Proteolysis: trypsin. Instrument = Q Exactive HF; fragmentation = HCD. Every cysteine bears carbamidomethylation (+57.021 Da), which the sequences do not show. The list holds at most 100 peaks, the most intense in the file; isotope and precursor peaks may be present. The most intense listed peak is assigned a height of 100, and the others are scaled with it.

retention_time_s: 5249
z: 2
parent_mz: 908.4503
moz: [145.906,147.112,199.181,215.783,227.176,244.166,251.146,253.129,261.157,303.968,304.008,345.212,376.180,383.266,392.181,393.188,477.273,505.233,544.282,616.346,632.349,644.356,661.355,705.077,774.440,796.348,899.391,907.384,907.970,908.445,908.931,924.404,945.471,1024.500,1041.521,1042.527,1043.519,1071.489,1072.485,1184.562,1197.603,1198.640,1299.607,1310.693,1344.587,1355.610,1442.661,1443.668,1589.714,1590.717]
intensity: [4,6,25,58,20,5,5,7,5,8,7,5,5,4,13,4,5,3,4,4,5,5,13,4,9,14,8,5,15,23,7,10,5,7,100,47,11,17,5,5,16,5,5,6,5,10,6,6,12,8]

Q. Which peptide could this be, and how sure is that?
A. IIFSGNLFQYQEDNK (99%)

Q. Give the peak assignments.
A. 147.112 = y1, 199.181 = a2, 227.176 = b2, 261.157 = y2, 376.180 = y3, 505.233 = y4, 632.349 = b6, 796.348 = y6, 908.445 = parent²⁺, 924.404 = y7, 1071.489 = y8, 1072.485 = y8 13C, 1184.562 = y9, 1355.610 = y11, 1442.661 = y12, 1443.668 = y12 13C, 1589.714 = y13, 1590.717 = y13 13C
Likely interfering peptide: LYDILGVPPGASENELK [z=2] - 392.181 = b3, 774.440 = b7, 1041.521 = y10, 1310.693 = y13